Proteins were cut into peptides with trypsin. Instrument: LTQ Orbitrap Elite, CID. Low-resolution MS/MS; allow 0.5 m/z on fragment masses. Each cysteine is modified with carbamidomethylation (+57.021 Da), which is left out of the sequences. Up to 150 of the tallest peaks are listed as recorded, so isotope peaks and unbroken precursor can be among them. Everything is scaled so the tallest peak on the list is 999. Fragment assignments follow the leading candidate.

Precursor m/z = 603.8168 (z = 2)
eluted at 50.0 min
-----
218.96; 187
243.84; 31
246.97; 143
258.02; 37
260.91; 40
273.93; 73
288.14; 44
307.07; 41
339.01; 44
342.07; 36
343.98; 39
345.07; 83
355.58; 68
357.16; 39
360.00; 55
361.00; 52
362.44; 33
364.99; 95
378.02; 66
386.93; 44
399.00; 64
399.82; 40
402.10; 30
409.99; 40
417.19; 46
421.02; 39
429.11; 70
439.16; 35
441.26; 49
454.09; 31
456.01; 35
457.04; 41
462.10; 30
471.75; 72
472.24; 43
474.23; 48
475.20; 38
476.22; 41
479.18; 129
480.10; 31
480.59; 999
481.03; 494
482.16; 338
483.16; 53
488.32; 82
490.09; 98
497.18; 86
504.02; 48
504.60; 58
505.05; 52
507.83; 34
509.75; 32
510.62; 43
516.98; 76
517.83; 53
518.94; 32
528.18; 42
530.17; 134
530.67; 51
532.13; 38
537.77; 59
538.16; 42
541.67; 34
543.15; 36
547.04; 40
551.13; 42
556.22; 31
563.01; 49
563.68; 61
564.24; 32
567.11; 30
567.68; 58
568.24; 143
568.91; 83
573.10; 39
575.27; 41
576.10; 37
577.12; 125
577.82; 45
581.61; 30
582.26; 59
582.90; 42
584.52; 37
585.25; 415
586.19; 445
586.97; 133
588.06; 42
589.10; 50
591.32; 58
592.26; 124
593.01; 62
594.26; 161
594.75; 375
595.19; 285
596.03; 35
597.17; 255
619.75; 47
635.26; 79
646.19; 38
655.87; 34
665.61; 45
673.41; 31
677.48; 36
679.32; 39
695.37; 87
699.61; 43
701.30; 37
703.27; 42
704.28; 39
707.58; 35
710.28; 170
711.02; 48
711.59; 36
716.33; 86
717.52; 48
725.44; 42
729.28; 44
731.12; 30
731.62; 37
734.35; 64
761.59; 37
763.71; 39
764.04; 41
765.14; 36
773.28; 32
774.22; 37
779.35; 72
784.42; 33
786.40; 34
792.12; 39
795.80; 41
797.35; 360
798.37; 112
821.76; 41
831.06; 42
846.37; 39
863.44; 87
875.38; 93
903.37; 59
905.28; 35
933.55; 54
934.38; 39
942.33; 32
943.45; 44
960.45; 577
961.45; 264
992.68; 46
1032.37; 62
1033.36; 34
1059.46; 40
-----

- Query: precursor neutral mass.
  1205.619 Da, which is the difference m/z − 1.00728 multiplied by 2.

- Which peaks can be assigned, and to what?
  y3 +AVR = 345.07; y5 +DH = 597.17; y6 +I = 710.28; y7 +S = 797.35; y8 +Y = 960.45; y8++ = 480.59; y9 +V = 1059.46; y9++ = 530.17; b2 +FV = 246.97; b4 +YS = 497.18; b9 = 1032.37; y7-H2O = 779.35; y8-H2O = 942.33; b4-H2O = 479.18; b5-H2O = 592.26; a2 = 218.96; p-H2O++ = 594.75; b4-H2O isotope = 480.10; y7 isotope = 798.37; y8 isotope = 961.45; b9 isotope = 1033.36

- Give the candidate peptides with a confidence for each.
    FVYSIDHAVR	0.99